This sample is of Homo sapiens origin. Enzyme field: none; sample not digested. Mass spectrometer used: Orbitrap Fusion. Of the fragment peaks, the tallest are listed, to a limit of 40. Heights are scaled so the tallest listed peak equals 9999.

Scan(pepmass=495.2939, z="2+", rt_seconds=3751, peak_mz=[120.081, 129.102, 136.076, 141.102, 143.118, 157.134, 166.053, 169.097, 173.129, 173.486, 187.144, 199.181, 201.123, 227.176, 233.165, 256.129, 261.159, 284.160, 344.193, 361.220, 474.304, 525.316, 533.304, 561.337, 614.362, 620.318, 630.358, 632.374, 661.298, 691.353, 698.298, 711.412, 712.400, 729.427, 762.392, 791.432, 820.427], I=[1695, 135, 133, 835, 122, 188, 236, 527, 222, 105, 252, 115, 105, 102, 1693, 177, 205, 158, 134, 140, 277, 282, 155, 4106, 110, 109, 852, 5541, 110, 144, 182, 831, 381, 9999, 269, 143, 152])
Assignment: FLPASLRSV
Certainty: 0.99
Modifications: none | Error: +2.7 ppm | Intensity explained: 88% | Cleavages seen: 5 of 8 | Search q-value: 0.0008 | Source protein: Peroxisomal ATPase PEX1 (PEX1, O43933) | Residues: 821-829 | Protein's organism: Homo sapiens | Neutral mass: 988.573 Da
Ions assigned: 729.427 [y7]; 632.374 [y6]; 561.337 [y5]; 120.081 [imm(F)]; 233.165 [a2]; 141.102 [int(PA-CO)]; 711.412 [y7-H2O]; 169.097 [int(PA)]; 712.400 [y7-NH3]; 525.316 [int(PASLR)]; 474.304 [y4]; 173.129 [int(SL-CO)]; 261.159 [b2]; 256.129 [int(PAS)]; 361.220 [y3]; 344.193 [y3-NH3]; 614.362 [y6-H2O]; 201.123 [int(SL)]